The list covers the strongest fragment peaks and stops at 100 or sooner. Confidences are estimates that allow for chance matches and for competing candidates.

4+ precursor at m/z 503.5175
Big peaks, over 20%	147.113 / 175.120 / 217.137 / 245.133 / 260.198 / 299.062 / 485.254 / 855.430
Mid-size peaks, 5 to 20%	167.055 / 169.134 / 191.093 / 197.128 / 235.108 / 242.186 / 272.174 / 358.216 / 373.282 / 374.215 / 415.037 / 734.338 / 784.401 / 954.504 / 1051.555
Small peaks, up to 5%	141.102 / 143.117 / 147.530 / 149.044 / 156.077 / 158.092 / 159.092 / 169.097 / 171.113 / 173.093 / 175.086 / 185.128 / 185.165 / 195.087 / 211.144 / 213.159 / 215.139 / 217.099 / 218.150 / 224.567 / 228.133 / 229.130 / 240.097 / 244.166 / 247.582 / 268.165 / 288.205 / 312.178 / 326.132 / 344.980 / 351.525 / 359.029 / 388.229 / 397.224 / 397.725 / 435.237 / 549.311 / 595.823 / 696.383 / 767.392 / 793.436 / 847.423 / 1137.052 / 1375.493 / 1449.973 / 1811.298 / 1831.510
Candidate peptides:
- DFVDKEILPVATELEHR, 0.99
Modifications: none | Chemical formula: C90H143N23O29 | Theoretical neutral mass: 2010.0422 Da | Share of listed intensity explained: 16% | Bonds covered: 8 of 16 | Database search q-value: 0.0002 | Residues whose order the peaks leave open: D1-E6, T12-E15
Assigned peaks: 158.092 -> y1-NH3, 175.120 -> y1, 235.108 -> a2, 312.178 -> y2, 734.338 -> b6, 784.401 -> y6, 847.423 -> b7, 855.430 -> y7, 954.504 -> y8, 1051.555 -> y9

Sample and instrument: Source organism: Streptomyces rimosus subsp. rimosus. Recorded for this sample: material: cells. enzyme=trypsin. The spectra were recorded on Q Exactive HF. Peaks come from MaxQuant's processed lists, in which most multiply charged fragments are given as 1+.